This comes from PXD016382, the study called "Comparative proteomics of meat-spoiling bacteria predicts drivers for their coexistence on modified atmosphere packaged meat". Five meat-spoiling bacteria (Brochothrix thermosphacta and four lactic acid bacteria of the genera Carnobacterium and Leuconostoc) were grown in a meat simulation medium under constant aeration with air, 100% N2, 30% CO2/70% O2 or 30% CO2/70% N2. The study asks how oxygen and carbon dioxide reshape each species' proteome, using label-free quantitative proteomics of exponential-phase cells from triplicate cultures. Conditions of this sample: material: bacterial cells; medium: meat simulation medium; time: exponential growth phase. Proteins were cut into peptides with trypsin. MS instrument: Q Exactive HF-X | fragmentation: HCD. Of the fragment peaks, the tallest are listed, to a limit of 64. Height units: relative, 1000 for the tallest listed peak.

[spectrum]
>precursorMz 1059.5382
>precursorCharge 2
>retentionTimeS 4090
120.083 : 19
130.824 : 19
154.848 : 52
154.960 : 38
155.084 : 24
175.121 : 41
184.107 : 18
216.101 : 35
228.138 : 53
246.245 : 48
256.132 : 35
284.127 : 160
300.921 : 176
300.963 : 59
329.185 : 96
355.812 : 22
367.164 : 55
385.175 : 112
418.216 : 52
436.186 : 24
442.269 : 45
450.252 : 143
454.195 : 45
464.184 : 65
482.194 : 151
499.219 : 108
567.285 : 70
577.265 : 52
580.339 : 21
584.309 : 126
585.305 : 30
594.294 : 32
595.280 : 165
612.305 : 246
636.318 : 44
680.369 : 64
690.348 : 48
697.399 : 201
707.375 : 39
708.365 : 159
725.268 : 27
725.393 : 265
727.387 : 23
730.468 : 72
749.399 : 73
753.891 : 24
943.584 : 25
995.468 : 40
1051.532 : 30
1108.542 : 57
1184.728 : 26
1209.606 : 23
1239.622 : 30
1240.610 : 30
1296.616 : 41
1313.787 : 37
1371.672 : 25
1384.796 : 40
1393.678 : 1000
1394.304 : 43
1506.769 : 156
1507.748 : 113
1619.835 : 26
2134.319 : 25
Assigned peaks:
m/z 175.12: y_1
m/z 450.25: y_3
m/z 636.32: y_5
m/z 749.40: y_6
m/z 995.47: y_8
m/z 1108.54: y_9
m/z 1239.62: y_10
m/z 1296.62: y_11
m/z 1393.68: y_12
m/z 1506.77: y_13
m/z 753.89: y_13++
m/z 1619.84: y_14
m/z 155.08: b_2
m/z 284.13: b_3
m/z 385.18: b_4
m/z 499.22: b_5
m/z 612.31: b_6
m/z 725.39: b_7
m/z 367.16: b_4-H2O
m/z 482.19: b_5-NH3
m/z 594.29: b_6-H2O
m/z 595.28: b_6-NH3
m/z 707.38: b_7-H2O
m/z 708.37: b_7-NH3
m/z 256.13: a_3
m/z 584.31: a_6
m/z 697.40: a_7
m/z 216.10: internal TN
m/z 228.14: internal NL
m/z 329.19: internal TNL
m/z 442.27: internal TNLL
m/z 120.08: imm F
Leading candidate: PGETNLLPGMLMDIADFQR [secure, 99%]
Molecular formula: C92H148N24O29S2; Explained intensity: 73%; Bond coverage: 14 of 18; Neutral mass: 2117.062 Da